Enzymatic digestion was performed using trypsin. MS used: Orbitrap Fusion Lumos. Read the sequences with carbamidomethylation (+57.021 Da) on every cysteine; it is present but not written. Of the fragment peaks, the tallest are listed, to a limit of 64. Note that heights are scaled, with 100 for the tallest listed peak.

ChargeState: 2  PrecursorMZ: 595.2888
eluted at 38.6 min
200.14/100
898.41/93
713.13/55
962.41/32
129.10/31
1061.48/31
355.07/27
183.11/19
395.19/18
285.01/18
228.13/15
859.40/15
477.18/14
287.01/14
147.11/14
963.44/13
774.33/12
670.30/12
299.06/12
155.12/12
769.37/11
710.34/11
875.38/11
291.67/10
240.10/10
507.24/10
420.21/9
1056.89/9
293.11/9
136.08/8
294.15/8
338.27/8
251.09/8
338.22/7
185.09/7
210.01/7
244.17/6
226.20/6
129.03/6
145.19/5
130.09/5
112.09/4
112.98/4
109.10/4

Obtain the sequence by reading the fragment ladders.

The precursor at m/z 595.2888, charge 2+, has a neutral mass of 1188.563 Da.

The y series is read from the C-terminus and starts from water plus a proton (19.018):
y1 147.11: +128.09 = K
y(n) 420.21: +273.10 = a gap, perhaps C(+57.02) + L/I, or S + W
y(n) 507.24: +87.03 = S
y(n) 670.30: +163.06 = Y
y(n) 769.37: +99.07 = V
y(n) 898.41: +129.04 = E
y(n) 1061.48: +163.07 = Y
Delta (MH+ - last y): 128.09 = K

These singly charged ions give only part of the sequence: KYEVYS[273.10 Da]K.

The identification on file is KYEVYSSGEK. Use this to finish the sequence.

Gap 273.10 -> SGE (273.096)
Total: 1188.566 Da calculated, 1188.563 Da from the precursor.

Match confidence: 99%
Peak labels: 129.10 is y1-H2O, 130.09 is y1-NH3, 136.08 is Imm-Y, 147.11 is y1, 420.21 is y4, 507.24 is y5, 670.30 is y6, 769.37 is y7, 898.41 is y8, 1061.48 is y9